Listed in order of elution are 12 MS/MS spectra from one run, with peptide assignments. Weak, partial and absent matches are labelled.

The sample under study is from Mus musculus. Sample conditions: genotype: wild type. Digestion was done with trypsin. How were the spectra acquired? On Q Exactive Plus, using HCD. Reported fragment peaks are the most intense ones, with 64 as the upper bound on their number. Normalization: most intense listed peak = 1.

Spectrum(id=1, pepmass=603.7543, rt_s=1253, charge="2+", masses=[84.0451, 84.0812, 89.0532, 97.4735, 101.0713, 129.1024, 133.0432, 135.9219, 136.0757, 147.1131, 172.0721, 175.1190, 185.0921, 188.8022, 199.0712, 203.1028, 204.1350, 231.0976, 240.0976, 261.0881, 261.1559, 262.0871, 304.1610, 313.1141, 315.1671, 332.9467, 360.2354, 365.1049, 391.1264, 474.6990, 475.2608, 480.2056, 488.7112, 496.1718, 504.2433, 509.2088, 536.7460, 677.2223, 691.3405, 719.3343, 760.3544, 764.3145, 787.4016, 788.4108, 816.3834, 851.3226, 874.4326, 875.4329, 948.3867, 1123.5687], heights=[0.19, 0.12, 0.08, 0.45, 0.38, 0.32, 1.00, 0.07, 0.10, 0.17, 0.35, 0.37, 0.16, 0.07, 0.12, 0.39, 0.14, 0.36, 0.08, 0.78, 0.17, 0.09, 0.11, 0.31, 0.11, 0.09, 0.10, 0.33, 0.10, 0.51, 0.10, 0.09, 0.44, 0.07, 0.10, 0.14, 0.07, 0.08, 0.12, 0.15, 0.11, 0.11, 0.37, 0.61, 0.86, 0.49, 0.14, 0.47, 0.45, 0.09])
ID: TEC(+57.02)PNTNE(+57.02)GK - weak
Fragment assignments:
m/z 147.1131: y1
m/z 204.1350: y2
m/z 504.2433: y4
m/z 719.3343: y6
m/z 816.3834: y7
m/z 488.7112: y8++
m/z 231.0976: b2
m/z 391.1264: b3
m/z 129.1024: y1-H2O
m/z 480.2056: y8-NH3++
m/z 203.1028: a2
m/z 84.0451: immonium E-H2O
m/z 84.0812: immonium K-NH3
m/z 133.0432: immonium C(cam)

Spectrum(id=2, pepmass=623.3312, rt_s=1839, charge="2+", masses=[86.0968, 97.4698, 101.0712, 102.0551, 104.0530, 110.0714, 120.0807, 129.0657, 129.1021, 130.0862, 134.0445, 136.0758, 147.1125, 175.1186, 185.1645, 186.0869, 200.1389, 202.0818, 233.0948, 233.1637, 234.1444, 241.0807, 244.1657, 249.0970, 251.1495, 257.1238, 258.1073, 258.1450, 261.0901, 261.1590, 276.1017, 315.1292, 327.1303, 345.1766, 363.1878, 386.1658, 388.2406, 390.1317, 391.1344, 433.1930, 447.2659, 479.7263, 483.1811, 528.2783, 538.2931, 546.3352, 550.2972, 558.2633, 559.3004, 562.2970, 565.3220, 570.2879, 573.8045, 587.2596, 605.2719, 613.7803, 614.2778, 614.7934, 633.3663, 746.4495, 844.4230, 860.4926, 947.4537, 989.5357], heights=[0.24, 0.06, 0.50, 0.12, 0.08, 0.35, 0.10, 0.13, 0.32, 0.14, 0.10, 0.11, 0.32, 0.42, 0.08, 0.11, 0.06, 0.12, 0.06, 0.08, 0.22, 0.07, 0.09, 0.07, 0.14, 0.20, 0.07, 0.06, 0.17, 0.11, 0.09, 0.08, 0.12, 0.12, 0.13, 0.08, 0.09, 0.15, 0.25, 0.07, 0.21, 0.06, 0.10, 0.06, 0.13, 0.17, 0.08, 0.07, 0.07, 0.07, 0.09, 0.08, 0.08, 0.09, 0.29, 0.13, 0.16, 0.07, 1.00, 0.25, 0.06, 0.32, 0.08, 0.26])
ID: AGQENISVSK(+57.02)R - moderate
Fragment assignments:
m/z 175.1186: y1
m/z 447.2659: y3
m/z 546.3352: y4
m/z 633.3663: y5
m/z 746.4495: y6
m/z 860.4926: y7
m/z 989.5357: y8
m/z 559.3004: y9++
m/z 129.0657: b2
m/z 257.1238: b3
m/z 386.1658: b4
m/z 550.2972: y9-H2O++
m/z 483.1811: b5-NH3
m/z 101.0712: a2
m/z 186.0869: GQ internal
m/z 258.1073: QE internal
m/z 315.1292: GQE internal
m/z 86.0968: immonium L/I
m/z 102.0551: immonium E

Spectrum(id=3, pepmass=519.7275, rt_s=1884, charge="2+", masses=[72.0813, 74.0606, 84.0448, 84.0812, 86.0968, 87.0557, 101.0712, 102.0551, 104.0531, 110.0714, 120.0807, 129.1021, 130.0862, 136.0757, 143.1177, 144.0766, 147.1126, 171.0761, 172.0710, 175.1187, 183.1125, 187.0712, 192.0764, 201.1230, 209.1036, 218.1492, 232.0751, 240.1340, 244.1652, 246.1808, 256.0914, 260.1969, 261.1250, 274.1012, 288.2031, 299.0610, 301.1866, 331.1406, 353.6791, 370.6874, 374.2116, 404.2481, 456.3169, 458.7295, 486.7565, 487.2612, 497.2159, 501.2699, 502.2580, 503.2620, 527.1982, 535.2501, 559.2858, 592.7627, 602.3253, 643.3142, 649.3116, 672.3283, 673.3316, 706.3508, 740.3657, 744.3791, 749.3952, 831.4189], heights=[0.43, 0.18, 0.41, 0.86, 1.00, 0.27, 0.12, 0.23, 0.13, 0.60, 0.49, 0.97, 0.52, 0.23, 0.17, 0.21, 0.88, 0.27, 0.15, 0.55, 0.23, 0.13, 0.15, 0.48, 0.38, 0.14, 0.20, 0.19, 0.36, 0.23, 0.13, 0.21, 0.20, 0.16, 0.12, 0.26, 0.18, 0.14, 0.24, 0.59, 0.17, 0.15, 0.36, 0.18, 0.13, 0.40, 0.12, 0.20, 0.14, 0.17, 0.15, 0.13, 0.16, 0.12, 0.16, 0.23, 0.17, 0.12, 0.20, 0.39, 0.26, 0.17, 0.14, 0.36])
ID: (+57.02)-GGSMHMYAK - weak
Fragment assignments:
m/z 147.1126: y1
m/z 218.1492: y2
m/z 649.3116: y5
m/z 172.0710: b2
m/z 527.1982: b5
m/z 129.1021: y1-H2O
m/z 130.0862: y1-NH3
m/z 201.1230: y2-NH3
m/z 87.0557: a1
m/z 144.0766: a2
m/z 84.0812: immonium K-NH3
m/z 104.0531: immonium M
m/z 110.0714: immonium H
m/z 136.0757: immonium Y

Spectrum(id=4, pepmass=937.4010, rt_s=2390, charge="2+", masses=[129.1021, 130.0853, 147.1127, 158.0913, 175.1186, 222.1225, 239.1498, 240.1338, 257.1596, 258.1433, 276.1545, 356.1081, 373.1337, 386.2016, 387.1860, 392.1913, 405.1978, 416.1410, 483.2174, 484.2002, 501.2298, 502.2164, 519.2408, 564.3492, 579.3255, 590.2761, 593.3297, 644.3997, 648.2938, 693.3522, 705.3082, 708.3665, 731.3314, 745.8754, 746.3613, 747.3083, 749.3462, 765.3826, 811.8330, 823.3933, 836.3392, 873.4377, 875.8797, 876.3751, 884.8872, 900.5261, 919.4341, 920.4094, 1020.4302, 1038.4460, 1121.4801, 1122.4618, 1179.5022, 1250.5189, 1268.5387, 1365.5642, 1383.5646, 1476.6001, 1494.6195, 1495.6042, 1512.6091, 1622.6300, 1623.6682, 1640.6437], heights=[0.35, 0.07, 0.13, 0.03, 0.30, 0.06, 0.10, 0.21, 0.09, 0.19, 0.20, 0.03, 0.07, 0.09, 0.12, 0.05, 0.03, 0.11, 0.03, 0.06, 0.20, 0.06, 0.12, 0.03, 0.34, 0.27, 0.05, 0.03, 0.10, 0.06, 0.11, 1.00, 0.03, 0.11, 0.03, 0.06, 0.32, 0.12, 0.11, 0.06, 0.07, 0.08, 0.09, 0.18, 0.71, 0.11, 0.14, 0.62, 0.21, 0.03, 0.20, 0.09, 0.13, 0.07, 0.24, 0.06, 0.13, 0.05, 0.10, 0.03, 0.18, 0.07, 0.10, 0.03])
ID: none found

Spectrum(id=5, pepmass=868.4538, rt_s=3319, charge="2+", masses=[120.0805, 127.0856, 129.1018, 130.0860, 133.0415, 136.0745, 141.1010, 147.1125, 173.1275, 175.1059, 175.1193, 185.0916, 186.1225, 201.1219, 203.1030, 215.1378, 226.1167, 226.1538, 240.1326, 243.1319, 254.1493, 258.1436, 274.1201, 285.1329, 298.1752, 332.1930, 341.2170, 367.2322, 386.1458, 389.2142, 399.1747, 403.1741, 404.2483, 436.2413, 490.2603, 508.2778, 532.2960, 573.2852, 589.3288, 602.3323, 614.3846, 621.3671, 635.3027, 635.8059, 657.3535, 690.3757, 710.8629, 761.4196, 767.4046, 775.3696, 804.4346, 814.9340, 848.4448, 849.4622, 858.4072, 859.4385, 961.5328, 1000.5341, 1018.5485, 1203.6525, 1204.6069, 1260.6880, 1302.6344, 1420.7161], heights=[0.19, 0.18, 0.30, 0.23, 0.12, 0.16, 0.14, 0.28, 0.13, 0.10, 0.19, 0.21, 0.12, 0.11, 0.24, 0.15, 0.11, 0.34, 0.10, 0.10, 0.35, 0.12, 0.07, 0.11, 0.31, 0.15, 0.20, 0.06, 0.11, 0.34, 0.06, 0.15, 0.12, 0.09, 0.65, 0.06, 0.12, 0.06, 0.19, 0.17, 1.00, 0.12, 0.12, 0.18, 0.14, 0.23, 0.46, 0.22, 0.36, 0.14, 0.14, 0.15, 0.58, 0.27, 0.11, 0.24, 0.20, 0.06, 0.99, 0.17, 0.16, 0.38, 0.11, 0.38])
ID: TTIC(+57.02)GK(+57.02)GLSATVTGGQK - strong
Monoisotopic mass: 1734.8934 Da | Share of listed intensity explained: 59%
Fragment assignments:
m/z 147.1125: y1
m/z 332.1930: y3
m/z 389.2142: y4
m/z 490.2603: y5
m/z 589.3288: y6
m/z 690.3757: y7
m/z 761.4196: y8
m/z 848.4448: y9
m/z 961.5328: y10
m/z 1018.5485: y11
m/z 602.3323: y12++
m/z 1260.6880: y13
m/z 1420.7161: y14
m/z 710.8629: y14++
m/z 767.4046: y15++
m/z 203.1030: b2
m/z 775.3696: b7
m/z 129.1018: y1-H2O
m/z 130.0860: y1-NH3
m/z 258.1436: y2-NH3
m/z 1000.5341: y11-H2O
m/z 185.0916: b2-H2O
m/z 298.1752: b3-H2O
m/z 175.1059: a2
m/z 859.4385: p-H2O++
m/z 173.1275: LS-CO internal
m/z 201.1219: LS internal
m/z 215.1378: TI internal
m/z 274.1201: IC(+57.02) internal
m/z 403.1741: C(+57.02)GK(+57.02) internal
m/z 133.0415: immonium C(cam)

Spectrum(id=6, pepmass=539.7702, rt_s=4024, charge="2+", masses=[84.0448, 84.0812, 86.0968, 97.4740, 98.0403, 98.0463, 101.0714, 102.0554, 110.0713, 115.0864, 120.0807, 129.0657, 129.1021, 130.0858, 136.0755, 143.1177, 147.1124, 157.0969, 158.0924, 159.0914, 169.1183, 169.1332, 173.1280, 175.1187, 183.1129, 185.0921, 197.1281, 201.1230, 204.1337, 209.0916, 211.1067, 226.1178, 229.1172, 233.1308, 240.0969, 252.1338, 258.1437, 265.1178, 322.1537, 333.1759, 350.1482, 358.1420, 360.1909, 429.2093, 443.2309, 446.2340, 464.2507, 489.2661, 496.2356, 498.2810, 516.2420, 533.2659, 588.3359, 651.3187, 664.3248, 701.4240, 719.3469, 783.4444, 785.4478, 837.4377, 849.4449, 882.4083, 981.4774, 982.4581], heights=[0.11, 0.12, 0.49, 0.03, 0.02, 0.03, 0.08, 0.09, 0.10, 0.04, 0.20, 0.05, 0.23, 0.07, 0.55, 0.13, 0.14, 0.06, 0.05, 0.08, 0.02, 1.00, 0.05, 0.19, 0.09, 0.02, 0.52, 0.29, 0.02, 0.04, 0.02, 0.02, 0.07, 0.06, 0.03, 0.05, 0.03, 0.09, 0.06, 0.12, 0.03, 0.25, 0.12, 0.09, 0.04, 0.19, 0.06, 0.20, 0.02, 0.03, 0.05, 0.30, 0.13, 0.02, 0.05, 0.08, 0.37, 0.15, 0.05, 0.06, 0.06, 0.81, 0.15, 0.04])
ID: PVYWSPSSR - very strong
Monoisotopic mass: 1077.5243 Da | Share of listed intensity explained: 52%
Fragment assignments:
m/z 175.1187: y1
m/z 446.2340: y4
m/z 533.2659: y5
m/z 719.3469: y6
m/z 882.4083: y7
m/z 981.4774: y8
m/z 197.1281: b2
m/z 360.1909: b3
m/z 158.0924: y1-NH3
m/z 429.2093: y4-NH3
m/z 516.2420: y5-NH3
m/z 169.1332: a2
m/z 157.0969: SP-CO internal
m/z 185.0921: SP internal
m/z 322.1537: YW-CO internal
m/z 350.1482: YW internal
m/z 136.0755: immonium Y
m/z 159.0914: immonium W

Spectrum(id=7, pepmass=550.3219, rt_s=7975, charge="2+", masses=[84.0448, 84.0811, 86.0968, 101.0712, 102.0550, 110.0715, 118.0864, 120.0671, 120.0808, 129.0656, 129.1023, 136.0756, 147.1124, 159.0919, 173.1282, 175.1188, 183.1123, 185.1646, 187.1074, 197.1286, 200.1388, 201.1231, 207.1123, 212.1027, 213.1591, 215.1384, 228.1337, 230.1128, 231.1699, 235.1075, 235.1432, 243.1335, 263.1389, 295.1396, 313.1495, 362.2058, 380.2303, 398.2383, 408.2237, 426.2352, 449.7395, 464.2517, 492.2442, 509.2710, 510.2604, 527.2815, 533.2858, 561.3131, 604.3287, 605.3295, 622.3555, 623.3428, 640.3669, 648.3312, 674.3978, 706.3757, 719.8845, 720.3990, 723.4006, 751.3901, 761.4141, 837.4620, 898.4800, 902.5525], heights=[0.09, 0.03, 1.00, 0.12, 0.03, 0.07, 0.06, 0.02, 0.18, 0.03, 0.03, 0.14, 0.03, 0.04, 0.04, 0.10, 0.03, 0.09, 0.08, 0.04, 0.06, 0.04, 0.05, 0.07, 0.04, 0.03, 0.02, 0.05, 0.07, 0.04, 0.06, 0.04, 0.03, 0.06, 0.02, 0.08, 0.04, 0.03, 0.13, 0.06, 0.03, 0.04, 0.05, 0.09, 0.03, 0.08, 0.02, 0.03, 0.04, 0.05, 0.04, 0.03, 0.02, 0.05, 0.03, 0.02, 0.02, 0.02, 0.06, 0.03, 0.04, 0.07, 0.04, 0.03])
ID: (+57.02)-GPTITLTQIV - moderate
Fragment assignments:
m/z 118.0864: y1
m/z 231.1699: y2
m/z 674.3978: y6
m/z 212.1027: b2
m/z 313.1495: b3
m/z 426.2352: b4
m/z 527.2815: b5
m/z 640.3669: b6
m/z 213.1591: y2-H2O
m/z 295.1396: b3-H2O
m/z 408.2237: b4-H2O
m/z 509.2710: b5-H2O
m/z 622.3555: b6-H2O
m/z 723.4006: b7-H2O
m/z 398.2383: a4
m/z 197.1286: TI-H2O internal
m/z 215.1384: TI internal
m/z 230.1128: TQ internal
m/z 84.0448: immonium Q-NH3
m/z 86.0968: immonium L/I
m/z 101.0712: immonium Q

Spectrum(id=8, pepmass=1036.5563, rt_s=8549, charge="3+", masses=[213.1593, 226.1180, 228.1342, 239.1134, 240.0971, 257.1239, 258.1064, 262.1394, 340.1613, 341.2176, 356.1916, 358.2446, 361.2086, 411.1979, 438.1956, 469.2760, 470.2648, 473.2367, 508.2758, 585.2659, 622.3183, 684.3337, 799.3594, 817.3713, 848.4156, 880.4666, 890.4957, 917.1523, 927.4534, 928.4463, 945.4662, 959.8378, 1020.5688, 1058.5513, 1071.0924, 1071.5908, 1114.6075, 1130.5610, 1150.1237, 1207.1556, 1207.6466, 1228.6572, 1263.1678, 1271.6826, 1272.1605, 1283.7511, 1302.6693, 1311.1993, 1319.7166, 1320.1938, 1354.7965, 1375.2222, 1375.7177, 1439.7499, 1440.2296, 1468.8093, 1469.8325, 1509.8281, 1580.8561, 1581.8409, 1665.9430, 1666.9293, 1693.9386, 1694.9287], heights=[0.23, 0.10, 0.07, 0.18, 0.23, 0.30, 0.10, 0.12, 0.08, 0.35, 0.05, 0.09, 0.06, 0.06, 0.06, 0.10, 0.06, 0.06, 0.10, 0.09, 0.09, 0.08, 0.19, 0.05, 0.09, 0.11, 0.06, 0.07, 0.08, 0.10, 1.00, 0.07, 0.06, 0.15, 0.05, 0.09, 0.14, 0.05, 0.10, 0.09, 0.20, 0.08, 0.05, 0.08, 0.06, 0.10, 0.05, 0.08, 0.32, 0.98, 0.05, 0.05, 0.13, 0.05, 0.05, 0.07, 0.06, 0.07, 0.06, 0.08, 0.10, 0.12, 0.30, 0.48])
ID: LVQQPQN(+0.98)ASTFINRPALGILPPENFVDK - moderate; else LVQQPQ(+0.98)NASTFINRPALGILPPENFVDK - very weak
Fragment assignments (first sequence):
m/z 262.1394: y2
m/z 361.2086: y3
m/z 508.2758: y4
m/z 622.3183: y5
m/z 848.4156: y7
m/z 945.4662: y8
m/z 473.2367: y8++
m/z 1058.5513: y9
m/z 1228.6572: y11
m/z 1509.8281: y14
m/z 1665.9430: y15
m/z 890.4957: y16++
m/z 1020.5688: y18++
m/z 1071.0924: y19++
m/z 1114.6075: y20++
m/z 1150.1237: y21++
m/z 1207.6466: y22++
m/z 1320.1938: y24++
m/z 213.1593: b2
m/z 341.2176: b3
m/z 469.2760: b4
m/z 927.4534: y8-H2O
m/z 928.4463: y8-NH3
m/z 1263.1678: y23-NH3++
m/z 1311.1993: y24-H2O++
m/z 1375.2222: y25-H2O++
m/z 1375.7177: y25-NH3++
m/z 1439.7499: y26-NH3++
m/z 226.1180: QP internal
m/z 228.1342: VQ internal
m/z 257.1239: QQ internal
m/z 356.1916: VQQ internal
m/z 438.1956: PPEN internal
m/z 585.2659: PPENF internal
m/z 684.3337: PPENFV internal
m/z 1071.5908: y19++ M+1

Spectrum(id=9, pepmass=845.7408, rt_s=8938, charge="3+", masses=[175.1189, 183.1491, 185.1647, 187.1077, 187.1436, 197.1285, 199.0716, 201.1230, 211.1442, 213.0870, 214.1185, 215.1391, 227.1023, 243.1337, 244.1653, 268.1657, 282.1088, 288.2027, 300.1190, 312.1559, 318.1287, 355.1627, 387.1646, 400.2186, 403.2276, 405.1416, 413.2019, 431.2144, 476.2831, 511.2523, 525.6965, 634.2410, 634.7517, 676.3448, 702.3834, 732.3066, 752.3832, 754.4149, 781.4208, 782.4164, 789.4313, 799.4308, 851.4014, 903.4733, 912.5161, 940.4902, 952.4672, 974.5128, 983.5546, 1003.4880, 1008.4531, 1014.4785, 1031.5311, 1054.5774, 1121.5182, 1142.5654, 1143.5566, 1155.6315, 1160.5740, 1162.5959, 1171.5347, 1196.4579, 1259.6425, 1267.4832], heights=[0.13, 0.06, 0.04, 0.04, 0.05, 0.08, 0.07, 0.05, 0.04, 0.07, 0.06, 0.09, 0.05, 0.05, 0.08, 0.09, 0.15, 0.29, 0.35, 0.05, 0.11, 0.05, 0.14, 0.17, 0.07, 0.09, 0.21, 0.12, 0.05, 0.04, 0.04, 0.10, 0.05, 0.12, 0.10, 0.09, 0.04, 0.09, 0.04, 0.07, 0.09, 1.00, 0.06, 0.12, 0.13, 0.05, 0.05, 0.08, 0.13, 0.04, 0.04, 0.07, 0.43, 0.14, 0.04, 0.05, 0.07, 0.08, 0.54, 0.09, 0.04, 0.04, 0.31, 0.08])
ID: VNC(+57.02)SDN(+0.98)EFTQALTAAIPPESLTR - weak; else VNC(+57.02)SDNEFTQ(+0.98)ALTAAIPPESLTR - very weak; else VN(+0.98)C(+57.02)SDNEFTQALTAAIPPESLTR - very weak
Fragment assignments (first sequence):
m/z 175.1189: y1
m/z 476.2831: y4
m/z 702.3834: y6
m/z 799.4308: y7
m/z 400.2186: y7++
m/z 912.5161: y8
m/z 983.5546: y9
m/z 1054.5774: y10
m/z 1155.6315: y11
m/z 214.1185: b2
m/z 1196.4579: b10
m/z 1267.4832: b11
m/z 781.4208: y7-H2O
m/z 431.2144: ESLT internal

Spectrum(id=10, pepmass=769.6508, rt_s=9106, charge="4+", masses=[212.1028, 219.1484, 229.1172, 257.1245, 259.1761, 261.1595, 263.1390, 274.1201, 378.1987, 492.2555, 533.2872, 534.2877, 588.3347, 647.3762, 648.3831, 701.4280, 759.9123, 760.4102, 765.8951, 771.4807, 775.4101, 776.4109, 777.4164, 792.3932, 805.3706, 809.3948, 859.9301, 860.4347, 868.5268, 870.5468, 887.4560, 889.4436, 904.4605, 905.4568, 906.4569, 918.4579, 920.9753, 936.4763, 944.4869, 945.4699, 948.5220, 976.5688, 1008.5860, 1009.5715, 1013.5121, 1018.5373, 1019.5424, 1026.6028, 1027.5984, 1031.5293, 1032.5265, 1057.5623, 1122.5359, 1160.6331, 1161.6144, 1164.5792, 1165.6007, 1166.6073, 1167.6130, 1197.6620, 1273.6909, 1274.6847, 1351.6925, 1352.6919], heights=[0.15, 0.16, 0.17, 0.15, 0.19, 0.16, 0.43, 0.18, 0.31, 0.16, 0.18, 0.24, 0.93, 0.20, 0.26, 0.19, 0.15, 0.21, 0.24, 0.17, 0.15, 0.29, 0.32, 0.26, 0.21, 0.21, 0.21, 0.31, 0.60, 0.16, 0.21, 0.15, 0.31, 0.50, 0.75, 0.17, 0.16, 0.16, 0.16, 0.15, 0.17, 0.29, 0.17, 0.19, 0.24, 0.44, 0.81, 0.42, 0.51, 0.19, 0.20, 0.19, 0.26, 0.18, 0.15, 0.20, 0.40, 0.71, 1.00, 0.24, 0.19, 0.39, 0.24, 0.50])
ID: AFGHHSVSLLDGGFRHWLNQNLPISSGK with an M+1 precursor - strong
Monoisotopic mass: 3073.5635 Da | Share of listed intensity explained: 17%
Fragment assignments:
m/z 378.1987: y4
m/z 588.3347: y6
m/z 1057.5623: y10
m/z 1013.5121: y18++
m/z 936.4763: b9
m/z 1164.5792: b11
m/z 859.9301: b16++
m/z 1161.6144: y21-NH3++
m/z 805.3706: b8-H2O
m/z 918.4579: b9-H2O
m/z 860.4347: b16++ M+1

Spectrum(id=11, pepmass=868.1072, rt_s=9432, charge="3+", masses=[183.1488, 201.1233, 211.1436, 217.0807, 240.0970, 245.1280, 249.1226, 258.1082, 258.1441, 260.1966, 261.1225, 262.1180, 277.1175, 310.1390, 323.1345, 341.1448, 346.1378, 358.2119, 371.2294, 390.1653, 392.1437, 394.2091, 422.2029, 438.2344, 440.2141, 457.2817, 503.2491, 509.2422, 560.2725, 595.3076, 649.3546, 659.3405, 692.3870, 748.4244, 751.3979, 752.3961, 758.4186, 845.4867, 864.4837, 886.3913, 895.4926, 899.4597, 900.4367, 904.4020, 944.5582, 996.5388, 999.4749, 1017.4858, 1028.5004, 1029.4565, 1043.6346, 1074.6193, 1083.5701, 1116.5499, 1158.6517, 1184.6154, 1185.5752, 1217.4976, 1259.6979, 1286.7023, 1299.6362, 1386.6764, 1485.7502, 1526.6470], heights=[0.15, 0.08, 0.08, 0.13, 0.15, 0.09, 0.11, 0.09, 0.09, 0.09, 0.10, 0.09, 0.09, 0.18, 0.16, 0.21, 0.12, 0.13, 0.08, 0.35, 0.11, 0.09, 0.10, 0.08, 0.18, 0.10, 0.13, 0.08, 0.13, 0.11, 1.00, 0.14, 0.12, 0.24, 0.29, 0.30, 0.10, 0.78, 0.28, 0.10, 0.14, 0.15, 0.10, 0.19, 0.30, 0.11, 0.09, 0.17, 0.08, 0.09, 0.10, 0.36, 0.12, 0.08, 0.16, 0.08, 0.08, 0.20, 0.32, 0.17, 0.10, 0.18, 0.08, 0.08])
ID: EQTVSDPFLVVSN(+0.98)TSTFVPYEIK with an M+1 precursor - strong
Monoisotopic mass: 2600.2898 Da | Share of listed intensity explained: 40%
Fragment assignments:
m/z 260.1966: y2
m/z 649.3546: y5
m/z 748.4244: y6
m/z 895.4926: y7
m/z 996.5388: y8
m/z 1083.5701: y9
m/z 1184.6154: y10
m/z 1299.6362: y11
m/z 1386.6764: y12
m/z 1485.7502: y13
m/z 258.1082: b2
m/z 904.4020: b8
m/z 1017.4858: b9
m/z 1116.5499: b10
m/z 371.2294: y3-H2O
m/z 240.0970: b2-H2O
m/z 341.1448: b3-H2O
m/z 440.2141: b4-H2O
m/z 886.3913: b8-H2O
m/z 999.4749: b9-H2O
m/z 358.2119: PFL internal
m/z 390.1653: PYE internal
m/z 457.2817: PFLV internal
m/z 503.2491: PYEI internal

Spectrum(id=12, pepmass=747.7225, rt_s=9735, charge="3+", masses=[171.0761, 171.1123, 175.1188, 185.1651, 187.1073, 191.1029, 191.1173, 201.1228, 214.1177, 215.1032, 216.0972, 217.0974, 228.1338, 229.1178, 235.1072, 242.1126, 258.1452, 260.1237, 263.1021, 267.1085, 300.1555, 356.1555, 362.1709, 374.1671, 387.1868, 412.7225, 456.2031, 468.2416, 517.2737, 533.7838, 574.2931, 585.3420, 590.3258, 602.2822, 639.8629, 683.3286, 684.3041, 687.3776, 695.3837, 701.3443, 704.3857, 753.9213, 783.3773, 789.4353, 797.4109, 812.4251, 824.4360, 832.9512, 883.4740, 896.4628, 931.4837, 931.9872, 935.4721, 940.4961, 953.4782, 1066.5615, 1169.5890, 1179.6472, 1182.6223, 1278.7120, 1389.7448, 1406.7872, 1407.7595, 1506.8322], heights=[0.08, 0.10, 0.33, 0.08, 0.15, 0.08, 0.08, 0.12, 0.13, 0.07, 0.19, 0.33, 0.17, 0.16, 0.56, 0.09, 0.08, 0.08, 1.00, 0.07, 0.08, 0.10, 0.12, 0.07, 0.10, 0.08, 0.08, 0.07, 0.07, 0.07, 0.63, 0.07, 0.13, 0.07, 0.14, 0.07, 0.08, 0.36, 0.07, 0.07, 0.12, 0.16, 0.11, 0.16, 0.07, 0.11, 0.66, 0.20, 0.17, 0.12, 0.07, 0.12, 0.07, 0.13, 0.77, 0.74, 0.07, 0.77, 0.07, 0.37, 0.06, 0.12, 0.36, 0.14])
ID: FDVNTSAVQ(+0.98)VLIEHIGNLDR - very strong
Monoisotopic mass: 2240.1437 Da | Share of listed intensity explained: 85%
Fragment assignments:
m/z 175.1188: y1
m/z 517.2737: y4
m/z 574.2931: y5
m/z 687.3776: y6
m/z 824.4360: y7
m/z 412.7225: y7++
m/z 953.4782: y8
m/z 1066.5615: y9
m/z 533.7838: y9++
m/z 1179.6472: y10
m/z 590.3258: y10++
m/z 1278.7120: y11
m/z 639.8629: y11++
m/z 1407.7595: y12
m/z 704.3857: y12++
m/z 1506.8322: y13
m/z 753.9213: y13++
m/z 789.4353: y14++
m/z 832.9512: y15++
m/z 883.4740: y16++
m/z 940.4961: y17++
m/z 263.1021: b2
m/z 362.1709: b3
m/z 935.4721: y8-H2O
m/z 468.2416: y8-H2O++
m/z 1389.7448: y12-H2O
m/z 695.3837: y12-H2O++
m/z 931.4837: y17-H2O++
m/z 931.9872: y17-NH3++
m/z 235.1072: a2
m/z 171.1123: AV internal
m/z 187.1073: DV-CO internal
m/z 201.1228: VQ(+0.98)-CO internal
m/z 214.1177: VN internal
m/z 215.1032: DV internal
m/z 216.0972: NT internal
m/z 228.1338: NL internal
m/z 229.1178: VQ(+0.98) internal
m/z 242.1126: TSA-H2O internal
m/z 258.1452: SAV internal
m/z 260.1237: TSA internal
m/z 267.1085: EH internal
m/z 300.1555: AVQ(+0.98) internal
m/z 374.1671: NTSA internal
m/z 387.1868: SAVQ(+0.98) internal